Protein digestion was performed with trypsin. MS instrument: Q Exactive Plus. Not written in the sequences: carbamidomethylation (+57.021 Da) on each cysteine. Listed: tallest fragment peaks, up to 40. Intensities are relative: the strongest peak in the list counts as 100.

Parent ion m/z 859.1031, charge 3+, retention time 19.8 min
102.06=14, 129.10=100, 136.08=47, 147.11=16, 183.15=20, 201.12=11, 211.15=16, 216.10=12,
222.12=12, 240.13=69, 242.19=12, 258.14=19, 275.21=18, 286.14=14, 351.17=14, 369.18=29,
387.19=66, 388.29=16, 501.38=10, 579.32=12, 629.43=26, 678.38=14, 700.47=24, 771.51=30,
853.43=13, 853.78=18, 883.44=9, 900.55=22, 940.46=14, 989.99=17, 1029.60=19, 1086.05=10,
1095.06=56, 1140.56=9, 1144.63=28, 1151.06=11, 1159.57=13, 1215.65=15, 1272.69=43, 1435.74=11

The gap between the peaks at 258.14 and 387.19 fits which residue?
That is a gap of 129.05, so it matches glutamate (E) (residue mass 129.04).

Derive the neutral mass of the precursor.
2574.287 Da, i.e. (m/z − 1.00728) × 3.

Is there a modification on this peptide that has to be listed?
No, none.

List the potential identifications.
1. EKEPIVDNTNYGADEEAAGALLKK [0.99]

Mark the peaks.
129.10 y1-H2O, 240.13 b2-H2O, 387.19 b3, 1095.06 y21++, 136.08 Y immonium, 1272.69 y13, 771.51 y8, 369.18 b3-H2O, 1144.63 y11, 629.43 y6, 700.47 y7, 900.55 y9, 183.15 int PI-CO, 258.14 b2, 1029.60 y10, 275.21 y2, 989.99 y19++, 147.11 y1, 211.15 int PI, 388.29 y3, 1215.65 y12, 102.06 a1, 678.38 b6-H2O, 940.46 y18++, 853.43 p-NH3+++, 1159.57 y22++, 579.32 b5-H2O, 242.19 int LK, 216.10 int NT, 1151.06 b22++, 1435.74 y14, 501.38 y4, 1086.05 y21-H2O++, 1140.56 b10

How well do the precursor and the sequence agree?
The m/z calculates to 859.1011, so the error is +2.4 ppm.